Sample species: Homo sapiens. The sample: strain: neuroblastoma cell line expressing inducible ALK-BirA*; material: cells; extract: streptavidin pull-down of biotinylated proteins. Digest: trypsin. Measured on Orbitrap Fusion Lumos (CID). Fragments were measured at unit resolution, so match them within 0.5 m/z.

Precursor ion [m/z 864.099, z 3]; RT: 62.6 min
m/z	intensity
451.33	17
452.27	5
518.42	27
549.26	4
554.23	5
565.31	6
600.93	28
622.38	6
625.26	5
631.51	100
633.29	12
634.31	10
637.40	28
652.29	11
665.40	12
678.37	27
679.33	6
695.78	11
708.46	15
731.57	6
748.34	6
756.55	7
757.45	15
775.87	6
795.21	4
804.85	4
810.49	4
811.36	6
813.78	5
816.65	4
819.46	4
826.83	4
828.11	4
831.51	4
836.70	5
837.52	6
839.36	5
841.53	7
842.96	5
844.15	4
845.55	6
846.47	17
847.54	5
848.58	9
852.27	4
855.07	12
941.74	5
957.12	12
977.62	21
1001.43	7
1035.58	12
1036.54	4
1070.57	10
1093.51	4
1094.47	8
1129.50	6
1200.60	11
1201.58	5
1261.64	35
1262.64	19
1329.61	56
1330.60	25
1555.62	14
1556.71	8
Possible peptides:
1. [TMTpro]-EDEPPEQAEPEPTEAWK[TMTpro]: almost certain, 99%
PTMs: a TMTpro tag on the N-terminus and a TMTpro tag on K17
Molecular formula: C102[13C]14H174N22[15N]4O40
Theoretical neutral mass: 2589.2732 Da
Cleavages seen: 12 of 16
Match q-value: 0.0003
Order taken from the database: E1-D2, P4-E6, P10-E11
Labelled peaks:
* 451.33 = y1
* 452.27 = y1+i
* 518.42 = y6²⁺
* 549.26 = b2
* 600.93 = b8²⁺
* 622.38 = y8-H2O²⁺
* 631.51 = y8²⁺
* 637.40 = y2
* 665.40 = b9²⁺
* 678.37 = b3
* 679.33 = b3+i
* 695.78 = y9²⁺
* 708.46 = y3
* 731.57 = y10²⁺
* 757.45 = b4-H2O
* 819.46 = y4-H2O
* 826.83 = b12²⁺
* 837.52 = y4
* 957.12 = y14²⁺
* 977.62 = b15²⁺
* 1001.43 = b6
* 1035.58 = y6
* 1036.54 = y6+i
* 1129.50 = b7
* 1200.60 = b8
* 1201.58 = b8+i
* 1261.64 = y8
* 1262.64 = y8+i
* 1329.61 = b9
* 1330.60 = b9+i
* 1555.62 = b11
* 1556.71 = b11+i